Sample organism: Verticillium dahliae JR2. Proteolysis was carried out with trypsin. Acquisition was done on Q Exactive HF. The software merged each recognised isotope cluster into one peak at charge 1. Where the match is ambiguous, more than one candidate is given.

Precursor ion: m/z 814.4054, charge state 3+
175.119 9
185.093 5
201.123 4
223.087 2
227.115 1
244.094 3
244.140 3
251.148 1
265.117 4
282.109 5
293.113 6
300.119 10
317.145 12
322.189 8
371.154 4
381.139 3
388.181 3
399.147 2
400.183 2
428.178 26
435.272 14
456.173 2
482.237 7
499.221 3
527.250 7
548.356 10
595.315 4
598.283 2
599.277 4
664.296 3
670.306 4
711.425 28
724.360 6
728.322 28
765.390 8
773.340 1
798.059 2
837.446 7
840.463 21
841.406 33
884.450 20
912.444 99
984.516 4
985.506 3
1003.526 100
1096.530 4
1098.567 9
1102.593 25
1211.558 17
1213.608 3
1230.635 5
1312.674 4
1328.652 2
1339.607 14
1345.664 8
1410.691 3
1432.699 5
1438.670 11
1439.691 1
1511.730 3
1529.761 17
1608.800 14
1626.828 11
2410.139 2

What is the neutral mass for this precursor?
2440.194 Da, found by subtracting 1.00728 from the m/z and multiplying the difference by 3.

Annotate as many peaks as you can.
175.119 [y1]; 185.093 [int PS]; 227.115 [b2-NH3]; 244.094 [int DQ]; 244.140 [b2]; 265.117 [int YE-CO]; 282.109 [int PSD-H2O]; 293.113 [int YE]; 300.119 [int PSD]; 322.189 [y2]; 371.154 [int APSD]; 428.178 [int PSDQ]; 435.272 [y3]; 527.250 [int PSDQV]; 548.356 [y4]; 599.277 [b5]; 670.306 [b12^2+]; 711.425 [y5]; 728.322 [b6]; 765.390 [y12^2+]; 840.463 [y6]; 841.406 [b7]; 884.450 [a8]; 912.444 [b8]; 985.506 [y7-H2O]; 1003.526 [y7]; 1096.530 [b10]; 1102.593 [y8]; 1211.558 [b11]; 1328.652 [y10-NH3]; 1339.607 [b12]; 1345.664 [y10]; 1410.691 [a13]; 1432.699 [y11]; 1438.670 [b13]; 1529.761 [y12]

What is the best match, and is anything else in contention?
1. SRPEEEIAPSDQVYEYIIFR (prob. 0.99)

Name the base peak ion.
The peak at m/z 1003.526 is the ion y7, which here means the last 7 residues (YEYIIFR), charge 1+.